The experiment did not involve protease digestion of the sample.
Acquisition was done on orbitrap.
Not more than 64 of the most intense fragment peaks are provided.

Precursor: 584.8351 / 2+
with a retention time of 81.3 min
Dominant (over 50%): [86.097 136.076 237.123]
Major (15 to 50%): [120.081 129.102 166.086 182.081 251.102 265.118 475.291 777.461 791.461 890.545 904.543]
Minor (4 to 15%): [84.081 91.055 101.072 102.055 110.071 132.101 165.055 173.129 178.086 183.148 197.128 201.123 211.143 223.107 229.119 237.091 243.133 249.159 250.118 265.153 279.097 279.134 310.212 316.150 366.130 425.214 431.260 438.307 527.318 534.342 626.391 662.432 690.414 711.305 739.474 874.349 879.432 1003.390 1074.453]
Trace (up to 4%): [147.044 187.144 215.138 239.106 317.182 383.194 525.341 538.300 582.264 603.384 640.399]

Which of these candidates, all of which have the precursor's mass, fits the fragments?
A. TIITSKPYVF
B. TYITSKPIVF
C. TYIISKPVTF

Best fit: B

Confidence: 0.99
Fragment assignments: 237.123 is a2; 136.076 is imm(Y); 86.097 is imm(L/I); 265.118 is b2; 120.081 is imm(F); 904.543 is y8; 475.291 is y4; 791.461 is y7; 166.086 is y1; 310.212 is int(PIV); 84.081 is imm(K-NH3); 211.143 is int(PI); 265.153 is y2; 197.128 is int(IT-H2O); 183.148 is int(PI-CO); 690.414 is y6; 438.307 is int(KPIV); 215.138 is int(IT); 317.182 is int(TSK); 603.384 is y5; 187.144 is int(IT-CO)